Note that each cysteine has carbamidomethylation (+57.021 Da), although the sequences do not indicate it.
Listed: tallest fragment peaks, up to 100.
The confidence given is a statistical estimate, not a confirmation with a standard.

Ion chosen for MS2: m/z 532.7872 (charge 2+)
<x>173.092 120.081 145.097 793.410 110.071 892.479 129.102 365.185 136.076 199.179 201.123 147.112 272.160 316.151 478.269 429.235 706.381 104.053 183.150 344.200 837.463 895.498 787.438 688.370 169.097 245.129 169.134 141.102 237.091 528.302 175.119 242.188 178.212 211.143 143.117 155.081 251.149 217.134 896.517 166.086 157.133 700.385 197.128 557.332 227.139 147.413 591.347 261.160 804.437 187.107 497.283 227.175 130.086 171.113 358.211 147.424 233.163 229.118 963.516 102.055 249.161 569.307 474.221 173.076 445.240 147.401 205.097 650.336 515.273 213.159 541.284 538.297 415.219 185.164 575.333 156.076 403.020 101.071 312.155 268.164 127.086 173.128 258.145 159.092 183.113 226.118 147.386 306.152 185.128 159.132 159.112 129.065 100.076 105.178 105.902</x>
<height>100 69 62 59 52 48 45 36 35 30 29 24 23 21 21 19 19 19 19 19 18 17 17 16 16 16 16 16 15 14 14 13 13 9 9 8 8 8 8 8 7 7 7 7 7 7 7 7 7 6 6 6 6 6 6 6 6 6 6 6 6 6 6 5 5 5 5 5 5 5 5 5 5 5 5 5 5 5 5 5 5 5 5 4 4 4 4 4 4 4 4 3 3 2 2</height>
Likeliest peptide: TAVSDILKMS
Estimated probability: 99%
PTMs: none | Elemental formula: C45H81N11O16S | Explained intensity: 39% | Cleavages seen: 8 of 9 | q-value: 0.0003 | Observed mass: 1063.560 Da | Specificity: one end was not made by the enzyme
Peak identities: b2 at 173.092; a2 at 145.097; y7 at 793.410; y8 at 892.479; y3 at 365.185; b3 at 272.160; int. SDI at 316.151; y4 at 478.269; int. SDIL at 429.235; y6 at 706.381; immonium M at 104.053; y6-H2O at 688.370; y2 at 237.091; b2-H2O at 155.081; b7 at 700.385; y5 at 591.347; y9 at 963.516; b5 at 474.221; int. VSDI at 415.219; int. AVS at 258.145

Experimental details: Experimental condition: run type: standard; material: synthetic tryptic peptide pool. Fragmentation was carried out by HCD, with Orbitrap Fusion ETD as the instrument. These are synthetic peptides, not a digest.